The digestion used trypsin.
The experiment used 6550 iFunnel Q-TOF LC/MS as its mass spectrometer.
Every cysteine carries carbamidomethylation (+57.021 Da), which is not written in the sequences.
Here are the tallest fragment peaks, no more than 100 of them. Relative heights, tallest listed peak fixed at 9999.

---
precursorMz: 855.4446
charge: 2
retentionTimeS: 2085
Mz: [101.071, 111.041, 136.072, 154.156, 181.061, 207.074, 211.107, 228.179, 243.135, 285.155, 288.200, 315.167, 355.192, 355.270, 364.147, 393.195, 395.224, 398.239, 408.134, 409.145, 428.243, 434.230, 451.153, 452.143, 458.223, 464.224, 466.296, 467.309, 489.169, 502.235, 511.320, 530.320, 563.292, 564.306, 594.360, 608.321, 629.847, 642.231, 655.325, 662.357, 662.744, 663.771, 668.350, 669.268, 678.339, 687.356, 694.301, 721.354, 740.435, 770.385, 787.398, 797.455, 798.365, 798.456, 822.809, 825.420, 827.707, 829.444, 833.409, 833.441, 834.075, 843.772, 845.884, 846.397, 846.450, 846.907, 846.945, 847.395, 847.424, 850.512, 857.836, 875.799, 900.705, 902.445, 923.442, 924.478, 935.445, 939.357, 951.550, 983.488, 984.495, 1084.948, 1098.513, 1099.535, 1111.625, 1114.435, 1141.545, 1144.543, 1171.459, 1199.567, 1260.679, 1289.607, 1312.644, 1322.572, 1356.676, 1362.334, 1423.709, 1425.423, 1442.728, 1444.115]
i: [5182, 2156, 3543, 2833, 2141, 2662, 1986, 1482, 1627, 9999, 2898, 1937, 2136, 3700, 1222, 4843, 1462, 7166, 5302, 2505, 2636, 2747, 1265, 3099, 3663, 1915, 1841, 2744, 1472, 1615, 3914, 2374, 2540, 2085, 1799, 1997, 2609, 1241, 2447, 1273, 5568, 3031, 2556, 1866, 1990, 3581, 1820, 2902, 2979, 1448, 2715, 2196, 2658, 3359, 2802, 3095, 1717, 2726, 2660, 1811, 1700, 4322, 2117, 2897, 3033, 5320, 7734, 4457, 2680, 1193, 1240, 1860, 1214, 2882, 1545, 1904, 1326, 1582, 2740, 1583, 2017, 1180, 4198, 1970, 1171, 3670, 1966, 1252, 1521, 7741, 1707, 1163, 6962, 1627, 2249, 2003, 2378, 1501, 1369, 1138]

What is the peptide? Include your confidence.
1) IGVQLTDSAYVVASMR (99%)

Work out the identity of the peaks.
imm(Q) 101.071 | imm(Y) 136.072 | GVQ internal 285.155 | b4 398.239 | QLTD internal 458.223 | y4 464.224 | b5 511.320 | y5 563.292 | b6-H2O 594.360 | y6 662.357 | y14^2+ 770.385 | y7 825.420 | y9 983.488 | y10 1098.513 | y11 1199.567 | y12 1312.644

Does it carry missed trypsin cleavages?
No missed cleavages.